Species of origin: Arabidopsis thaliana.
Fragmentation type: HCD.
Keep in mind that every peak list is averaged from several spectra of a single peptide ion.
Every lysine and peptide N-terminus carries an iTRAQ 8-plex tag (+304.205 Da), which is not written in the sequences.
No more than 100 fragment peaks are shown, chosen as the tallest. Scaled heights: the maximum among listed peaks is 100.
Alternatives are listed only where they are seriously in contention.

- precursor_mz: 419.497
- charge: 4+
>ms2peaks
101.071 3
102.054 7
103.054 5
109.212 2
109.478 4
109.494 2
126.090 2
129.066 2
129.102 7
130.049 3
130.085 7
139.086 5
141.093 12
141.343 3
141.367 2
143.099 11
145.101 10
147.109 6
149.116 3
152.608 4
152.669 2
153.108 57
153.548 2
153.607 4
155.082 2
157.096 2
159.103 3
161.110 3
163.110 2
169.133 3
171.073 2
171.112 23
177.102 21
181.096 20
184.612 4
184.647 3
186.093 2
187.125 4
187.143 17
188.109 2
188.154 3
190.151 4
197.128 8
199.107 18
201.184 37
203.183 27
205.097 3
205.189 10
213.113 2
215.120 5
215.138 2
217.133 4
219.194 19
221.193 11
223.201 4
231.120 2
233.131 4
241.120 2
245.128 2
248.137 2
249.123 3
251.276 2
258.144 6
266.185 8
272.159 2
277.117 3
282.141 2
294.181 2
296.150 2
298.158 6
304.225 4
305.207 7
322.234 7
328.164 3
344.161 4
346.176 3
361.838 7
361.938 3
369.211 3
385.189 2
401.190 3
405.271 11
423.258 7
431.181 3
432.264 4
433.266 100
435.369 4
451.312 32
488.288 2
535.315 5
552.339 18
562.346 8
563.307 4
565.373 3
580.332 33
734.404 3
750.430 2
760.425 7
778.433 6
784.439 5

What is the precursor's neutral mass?
1673.959 Da, i.e. (m/z − 1.00728) × 4.

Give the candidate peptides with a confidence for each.
QFPTIGFEK (0.99)

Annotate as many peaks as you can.
b1 (433.266), b2 (580.332), y1 (451.312), a2 (552.339), a1 (405.271), y2-H2O (562.346), intact tag (305.207), b4-H2O (760.425), imm. E (102.054), b4 (778.433), y4 (784.439), b2-NH3 (563.307), int(FPT-H2O) (328.164), int(PTIG) (369.211), imm. Q (101.071), int(FPT) (346.176), a4 (750.430), int(TIG) (272.159)

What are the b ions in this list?
b1, b2 and b4.